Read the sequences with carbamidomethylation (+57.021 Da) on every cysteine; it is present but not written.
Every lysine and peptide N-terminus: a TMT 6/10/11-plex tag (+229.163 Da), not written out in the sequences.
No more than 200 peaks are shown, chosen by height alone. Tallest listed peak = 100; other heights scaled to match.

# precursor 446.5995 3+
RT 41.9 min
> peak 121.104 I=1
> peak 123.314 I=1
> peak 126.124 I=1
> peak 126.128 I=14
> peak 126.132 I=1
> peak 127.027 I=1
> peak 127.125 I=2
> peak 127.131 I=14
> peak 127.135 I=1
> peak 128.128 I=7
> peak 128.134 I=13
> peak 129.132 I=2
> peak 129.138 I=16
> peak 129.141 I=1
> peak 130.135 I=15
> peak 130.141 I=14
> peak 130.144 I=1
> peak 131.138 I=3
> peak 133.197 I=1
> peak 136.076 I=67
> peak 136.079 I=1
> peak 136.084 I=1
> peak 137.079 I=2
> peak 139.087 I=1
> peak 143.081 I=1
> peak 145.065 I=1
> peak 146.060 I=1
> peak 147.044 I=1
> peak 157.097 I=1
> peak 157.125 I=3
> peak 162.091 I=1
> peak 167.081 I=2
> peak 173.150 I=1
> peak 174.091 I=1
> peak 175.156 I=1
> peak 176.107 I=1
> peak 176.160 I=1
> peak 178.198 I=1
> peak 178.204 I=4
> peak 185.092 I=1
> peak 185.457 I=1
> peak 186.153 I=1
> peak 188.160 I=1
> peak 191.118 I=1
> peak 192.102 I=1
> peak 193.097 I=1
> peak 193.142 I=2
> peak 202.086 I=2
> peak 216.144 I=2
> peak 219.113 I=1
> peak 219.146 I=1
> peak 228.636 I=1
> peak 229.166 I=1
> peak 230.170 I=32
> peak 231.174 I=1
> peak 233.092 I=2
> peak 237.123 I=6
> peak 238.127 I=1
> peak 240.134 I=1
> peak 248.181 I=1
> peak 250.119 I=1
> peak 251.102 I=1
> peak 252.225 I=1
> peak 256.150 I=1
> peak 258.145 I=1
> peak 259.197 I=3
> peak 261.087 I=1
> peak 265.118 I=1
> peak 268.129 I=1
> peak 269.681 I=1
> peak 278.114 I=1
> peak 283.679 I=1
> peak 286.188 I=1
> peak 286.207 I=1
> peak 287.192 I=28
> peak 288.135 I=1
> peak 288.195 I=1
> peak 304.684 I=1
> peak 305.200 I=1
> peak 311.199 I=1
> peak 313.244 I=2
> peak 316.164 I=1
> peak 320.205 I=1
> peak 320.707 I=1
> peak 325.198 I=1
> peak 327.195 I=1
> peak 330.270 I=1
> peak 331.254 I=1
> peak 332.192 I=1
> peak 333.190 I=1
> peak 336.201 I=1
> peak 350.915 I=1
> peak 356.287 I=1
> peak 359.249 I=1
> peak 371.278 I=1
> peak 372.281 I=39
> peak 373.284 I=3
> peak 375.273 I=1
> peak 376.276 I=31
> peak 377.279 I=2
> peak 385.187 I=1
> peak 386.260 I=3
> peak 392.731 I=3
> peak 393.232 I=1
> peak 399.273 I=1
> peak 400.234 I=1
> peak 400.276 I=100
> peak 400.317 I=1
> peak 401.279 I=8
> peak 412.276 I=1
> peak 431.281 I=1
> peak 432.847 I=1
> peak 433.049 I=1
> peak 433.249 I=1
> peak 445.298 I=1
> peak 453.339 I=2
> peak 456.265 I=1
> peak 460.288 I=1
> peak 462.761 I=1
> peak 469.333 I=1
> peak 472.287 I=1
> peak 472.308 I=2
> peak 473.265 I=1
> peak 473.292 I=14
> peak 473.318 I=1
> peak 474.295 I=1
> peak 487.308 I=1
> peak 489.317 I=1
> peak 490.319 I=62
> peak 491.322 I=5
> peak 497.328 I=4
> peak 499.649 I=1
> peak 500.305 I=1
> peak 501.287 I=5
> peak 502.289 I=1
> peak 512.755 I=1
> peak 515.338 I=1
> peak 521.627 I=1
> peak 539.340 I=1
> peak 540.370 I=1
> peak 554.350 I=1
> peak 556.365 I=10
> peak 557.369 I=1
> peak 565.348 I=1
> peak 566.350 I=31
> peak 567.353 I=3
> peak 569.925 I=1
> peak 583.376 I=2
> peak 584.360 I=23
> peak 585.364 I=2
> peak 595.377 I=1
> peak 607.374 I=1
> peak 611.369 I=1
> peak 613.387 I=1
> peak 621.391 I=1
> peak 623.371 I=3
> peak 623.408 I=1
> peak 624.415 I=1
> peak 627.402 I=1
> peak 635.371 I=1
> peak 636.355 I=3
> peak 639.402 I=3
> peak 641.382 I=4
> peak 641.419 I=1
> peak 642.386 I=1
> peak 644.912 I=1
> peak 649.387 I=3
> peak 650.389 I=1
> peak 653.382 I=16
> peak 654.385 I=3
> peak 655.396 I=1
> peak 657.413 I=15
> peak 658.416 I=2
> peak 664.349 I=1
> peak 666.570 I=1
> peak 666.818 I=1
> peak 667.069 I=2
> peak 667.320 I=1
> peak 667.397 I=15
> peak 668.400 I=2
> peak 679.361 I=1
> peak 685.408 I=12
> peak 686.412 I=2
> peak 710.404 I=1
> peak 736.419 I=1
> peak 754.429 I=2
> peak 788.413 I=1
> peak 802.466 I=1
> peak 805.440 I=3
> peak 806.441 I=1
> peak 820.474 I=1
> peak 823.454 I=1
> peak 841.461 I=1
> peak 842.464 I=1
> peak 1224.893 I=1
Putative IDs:
#1 GLPSTYNK | 99%
Modified residues: only the fixed ones; Chemical formula: C55[13C]8H102N12[15N]2O17; Precursor error: +0.8 ppm; Explained intensity: 85%; Organism: Mus musculus; Residues whose order the peaks leave open: none
Explained peaks: 126.124: reporter; 126.128: reporter; 126.132: reporter; 127.125: reporter; 127.131: reporter; 127.135: reporter; 128.128: reporter; 128.134: reporter; 129.132: reporter; 129.138: reporter; 129.141: reporter; 130.135: reporter; 130.141: reporter; 130.144: reporter; 131.138: reporter; 136.076: Y immonium; 137.079: Y immonium M+1; 157.097: PS-28 internal; 167.081: PS-18 internal; 185.092: PS internal; 230.170: whole tag; 231.174: whole tag M+1; 237.123: TY-28 internal; 238.127: TY-28 internal M+1; 250.119: YN-28 internal; 259.197: a1; 265.118: TY internal; 278.114: YN internal; 287.192: b1; 288.195: b1 M+1; 327.195: y3^2; 359.249: y1-17; 372.281: a2; 373.284: a2 M+1; 376.276: y1; 377.279: y1 M+1; 400.276: b2; 401.279: b2 M+1; 469.333: a3; 472.308: y2-18; 473.292: y2-17; 474.295: y2-17 M+1; 490.319: y2; 491.322: y2 M+1; 497.328: b3; 556.365: a4; 557.369: a4 M+1; 566.350: b4-18; 567.353: b4-18 M+1; 584.360: b4; 585.364: b4 M+1; 635.371: y3-18; 636.355: y3-17; 653.382: y3; 654.385: y3 M+1; 657.413: a5; 658.416: a5 M+1; 667.397: b5-18; 668.400: b5-18 M+1; 685.408: b5; 686.412: b5 M+1; 736.419: y4-18; 754.429: y4; 823.454: y5-18; 841.461: y5; 842.464: y5 M+1

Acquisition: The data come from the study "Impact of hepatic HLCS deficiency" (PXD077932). The specimen is from Mus musculus. The sample: run type: fraction series; material: liver; genotype: Hlcs floxed; time: 24 h fasted; tmt mix: eGFP-injected control and iCre-injected Hlcs liver knockout; fraction: 8. The digesting enzyme was trypsin. Mass spectrometer Orbitrap Fusion Lumos, fragmentation HCD.